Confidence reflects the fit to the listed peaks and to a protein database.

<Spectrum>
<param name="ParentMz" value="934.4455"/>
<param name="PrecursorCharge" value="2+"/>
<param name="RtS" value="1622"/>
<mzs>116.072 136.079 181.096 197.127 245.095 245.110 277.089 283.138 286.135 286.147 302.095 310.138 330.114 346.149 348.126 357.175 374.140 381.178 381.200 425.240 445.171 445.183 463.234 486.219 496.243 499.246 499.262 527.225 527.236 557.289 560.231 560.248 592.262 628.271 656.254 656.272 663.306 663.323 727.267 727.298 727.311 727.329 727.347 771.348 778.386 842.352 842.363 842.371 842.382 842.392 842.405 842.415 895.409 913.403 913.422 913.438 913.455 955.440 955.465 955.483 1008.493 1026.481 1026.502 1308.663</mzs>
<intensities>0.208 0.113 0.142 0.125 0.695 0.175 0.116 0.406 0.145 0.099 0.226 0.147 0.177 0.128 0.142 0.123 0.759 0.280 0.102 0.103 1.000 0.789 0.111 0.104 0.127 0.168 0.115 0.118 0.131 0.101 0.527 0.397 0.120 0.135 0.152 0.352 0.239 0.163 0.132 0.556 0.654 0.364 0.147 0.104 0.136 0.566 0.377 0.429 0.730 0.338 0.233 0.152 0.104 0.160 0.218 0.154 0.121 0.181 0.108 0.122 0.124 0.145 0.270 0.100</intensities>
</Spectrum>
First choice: GDEIGLDAAALPGQPM[Oxidation]EAP 90%
PTMs: oxidation on M16
Calculated monoisotopic mass: 1866.8669 Da
Bonds covered: 7 of 18
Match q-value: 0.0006
Protein: Amino acid transporter heavy chain SLC3A2 (SLC3A2, P08195)
Protein positions: 469-487
Observed mass: 1866.876 Da
Residues whose order the peaks leave open: G1-E3, I4-A8, P12-Q14, P15-A18
Peak assignments: y4-H2O (445.171), int PM[Oxidation]E (374.140), y7-H2O (727.311), y5 (560.231), y8 (842.371), int PGQ (283.138), int PGQPM[Oxidation]E (656.272), b9 (842.392), b11 (1026.502), b3 (302.095), b10 (913.422), y1 (116.072), b11-H2O (1008.493), int GLDA (357.175), int PGQPM[Oxidation] (527.225), y9 (955.465), b8 (771.348), b10-H2O (895.409), b14 (1308.663)

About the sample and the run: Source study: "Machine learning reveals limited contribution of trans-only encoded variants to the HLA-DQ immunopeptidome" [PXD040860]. Source species: Homo sapiens. The sample: run type: fraction series; strain: IHW09090; material: HLA-homozygous B lymphoblastoid cells; medium: RPMI with 15% fetal bovine serum and sodium pyruvate; extract: HLA-DQ-bound peptides (SPVL3 antibody affinity eluate); fraction: RP-HPLC fraction 23. Data were acquired on peptides that had not been treated with a protease. The spectra were recorded on TripleTOF 5600.